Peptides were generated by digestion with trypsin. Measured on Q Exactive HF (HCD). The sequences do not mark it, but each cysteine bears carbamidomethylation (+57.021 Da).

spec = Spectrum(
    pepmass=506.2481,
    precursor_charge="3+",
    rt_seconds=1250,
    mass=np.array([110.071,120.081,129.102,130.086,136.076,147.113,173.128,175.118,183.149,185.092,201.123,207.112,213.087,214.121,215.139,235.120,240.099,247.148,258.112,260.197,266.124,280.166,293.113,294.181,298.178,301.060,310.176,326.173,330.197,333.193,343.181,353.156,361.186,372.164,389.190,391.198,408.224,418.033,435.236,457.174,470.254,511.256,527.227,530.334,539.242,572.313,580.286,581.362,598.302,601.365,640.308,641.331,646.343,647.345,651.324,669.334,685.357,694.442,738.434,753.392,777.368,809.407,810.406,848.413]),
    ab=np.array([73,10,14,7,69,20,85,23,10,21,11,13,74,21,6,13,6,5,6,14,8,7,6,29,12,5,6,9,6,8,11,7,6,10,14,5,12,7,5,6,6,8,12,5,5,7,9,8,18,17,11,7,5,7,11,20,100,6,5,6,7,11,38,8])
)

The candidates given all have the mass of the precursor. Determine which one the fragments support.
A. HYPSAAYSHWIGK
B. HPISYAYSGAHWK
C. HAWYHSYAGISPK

Result: B, HPISYAYSGAHWK. For the b and y ions, the match counts are 1 for A, 9 for B and 1 for C.

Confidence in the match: confident, 99%
Peak assignments: 110.071: immonium H | 129.102: y1-18 | 130.086: y1-17 | 136.076: immonium Y | 147.113: y1 | 235.120: b2 | 266.124: internal GAH | 280.166: internal PIS-18 | 298.178: internal PIS | 330.197: b3-18 | 333.193: y2 | 343.181: y6(2+) | 353.156: internal SGAH | 435.236: b4 | 470.254: y3 | 580.286: b5-18 | 598.302: b5 | 651.324: b6-18 | 669.334: b6 | 848.413: y7